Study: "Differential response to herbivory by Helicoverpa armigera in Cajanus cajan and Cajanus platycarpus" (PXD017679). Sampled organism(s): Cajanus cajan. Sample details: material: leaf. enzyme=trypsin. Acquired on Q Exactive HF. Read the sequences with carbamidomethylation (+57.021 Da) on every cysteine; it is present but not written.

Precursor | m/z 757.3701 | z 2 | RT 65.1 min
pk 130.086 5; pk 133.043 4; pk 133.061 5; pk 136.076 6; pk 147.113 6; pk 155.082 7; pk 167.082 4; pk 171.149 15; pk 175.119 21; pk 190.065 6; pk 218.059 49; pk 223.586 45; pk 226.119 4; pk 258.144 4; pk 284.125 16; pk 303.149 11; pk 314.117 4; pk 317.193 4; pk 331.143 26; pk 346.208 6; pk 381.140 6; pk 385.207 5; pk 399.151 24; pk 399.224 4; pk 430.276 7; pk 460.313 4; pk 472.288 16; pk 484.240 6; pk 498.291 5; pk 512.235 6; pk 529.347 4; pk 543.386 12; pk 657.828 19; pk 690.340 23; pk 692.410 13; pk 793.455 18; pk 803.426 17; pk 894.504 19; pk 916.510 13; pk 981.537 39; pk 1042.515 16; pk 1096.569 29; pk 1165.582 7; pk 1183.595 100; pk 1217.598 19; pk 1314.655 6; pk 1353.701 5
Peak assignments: 1183.595 = y_11 | 218.059 = b_2 | 981.537 = y_9 | 1096.569 = y_10 | 331.143 = b_3 | 175.119 = y_1 | 894.504 = y_8 | 793.455 = y_7 | 692.410 = y_6 | 303.149 = a_3 | 1165.582 = y_11-H2O | 430.276 = y_4 | 136.076 = imm(Y) | 190.065 = a_2 | 1353.701 = y_13 | 529.347 = y_5 | 317.193 = y_3 | 258.144 = int. GIS | 133.043 = a_1
Proposed sequence: CGISDSTTYVLAAR (near certain)
Modifications: only the fixed ones
Calculated mass: 1512.7242 Da
Precursor mass error: +0.9 ppm
Intensity explained: 54%
Cleavages seen: 12 of 13
Source protein: TP53RK-binding protein (KK1_027804, A0A151S6M7)
Residues: 94-107
Taxon: Cajanus cajan
Order not fixed by the main ion series: none